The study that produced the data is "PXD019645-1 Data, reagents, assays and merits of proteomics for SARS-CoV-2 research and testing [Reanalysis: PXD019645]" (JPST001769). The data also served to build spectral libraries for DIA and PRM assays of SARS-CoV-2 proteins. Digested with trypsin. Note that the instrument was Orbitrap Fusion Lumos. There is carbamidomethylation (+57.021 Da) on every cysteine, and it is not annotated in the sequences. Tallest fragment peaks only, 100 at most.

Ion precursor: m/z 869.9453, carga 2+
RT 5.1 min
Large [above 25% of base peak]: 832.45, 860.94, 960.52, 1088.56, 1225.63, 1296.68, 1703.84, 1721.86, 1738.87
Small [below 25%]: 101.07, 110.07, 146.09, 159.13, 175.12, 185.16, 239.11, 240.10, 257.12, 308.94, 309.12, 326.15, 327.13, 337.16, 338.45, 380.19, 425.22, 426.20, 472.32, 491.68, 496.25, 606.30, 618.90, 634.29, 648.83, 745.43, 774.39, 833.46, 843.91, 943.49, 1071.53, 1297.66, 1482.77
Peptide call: QQSVAHQQSGSELALR [99%]
Modified residues: none; Formula: C71H119N25O26; Precursor error: +0.1 ppm; Share of listed intensity explained: 67%; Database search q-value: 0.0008; Observed mass: 1737.876 Da; Stretches of unproven order: S3-V4, G10-E12, L13-L15
Annotated peaks:
- a1, 101.07
- imm(H), 110.07
- y1, 175.12
- b2-H2O, 239.11
- b2-NH3, 240.10
- b2, 257.12
- b3-H2O, 326.15
- b3-NH3, 327.13
- b4-H2O, 425.22
- b4-NH3, 426.20
- y4, 472.32
- b5-H2O, 496.25
- b12++, 634.29
- y12++, 648.83
- y7, 745.43
- b15-NH3++, 774.39
- y8, 832.45
- precursor-H2O++, 860.94
- y9-NH3, 943.49
- y9, 960.52
- y10-NH3, 1071.53
- y10, 1088.56
- y11, 1225.63
- y12, 1296.68
- y14, 1482.77